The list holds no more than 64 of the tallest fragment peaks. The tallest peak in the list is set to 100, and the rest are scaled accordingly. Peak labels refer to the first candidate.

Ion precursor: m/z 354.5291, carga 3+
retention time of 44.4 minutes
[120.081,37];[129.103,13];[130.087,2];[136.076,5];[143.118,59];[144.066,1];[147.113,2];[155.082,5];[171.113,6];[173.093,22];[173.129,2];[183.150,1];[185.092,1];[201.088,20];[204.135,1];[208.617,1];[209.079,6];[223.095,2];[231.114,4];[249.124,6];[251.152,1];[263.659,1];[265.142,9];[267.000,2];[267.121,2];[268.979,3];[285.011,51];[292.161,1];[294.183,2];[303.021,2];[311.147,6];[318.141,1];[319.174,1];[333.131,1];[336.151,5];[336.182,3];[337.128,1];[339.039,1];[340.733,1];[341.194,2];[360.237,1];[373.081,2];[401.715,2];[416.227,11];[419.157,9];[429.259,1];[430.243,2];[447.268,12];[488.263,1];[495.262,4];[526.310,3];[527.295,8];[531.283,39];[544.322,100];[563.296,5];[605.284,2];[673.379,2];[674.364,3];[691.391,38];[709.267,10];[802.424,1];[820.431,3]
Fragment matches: 147.11 -> y1, 204.14 -> y2, 360.24 -> y3, 447.27 -> y4, 544.32 -> y5, 691.39 -> y6, 820.43 -> y7, 171.11 -> b2, 129.10 -> y1-18, 130.09 -> y1-17, 429.26 -> y4-18, 430.24 -> y4-17, 526.31 -> y5-18, 527.30 -> y5-17, 263.66 -> y5-18^2, 673.38 -> y6-18, 674.36 -> y6-17, 802.42 -> y7-18, 401.72 -> y7-18^2, 143.12 -> a2, 173.09 -> int. AE-28, 185.09 -> int. PS, 201.09 -> int. AE, 341.19 -> int. PSR, 488.26 -> int. FPSR, 120.08 -> imm. F
Candidate: GIAEFPSRGK
Match confidence: high
Elemental formula: C47H76N14O14
Calculated mass: 1060.5665 Da
Error: -1.0 ppm
Matched intensity: 62%
Bonds covered: 8 of 9
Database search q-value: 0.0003
Protein match: Fibrinogen alpha chain (FGA, P02671)
Protein's organism: Homo sapiens
Observed mass: 1060.565 Da
Stretches of unproven order: G1-I2

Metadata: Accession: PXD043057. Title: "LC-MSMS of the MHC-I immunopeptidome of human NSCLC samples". The analysed material came from Homo sapiens. No protease step here; the peptides were measured undigested. The experiment used orbitrap as its mass spectrometer.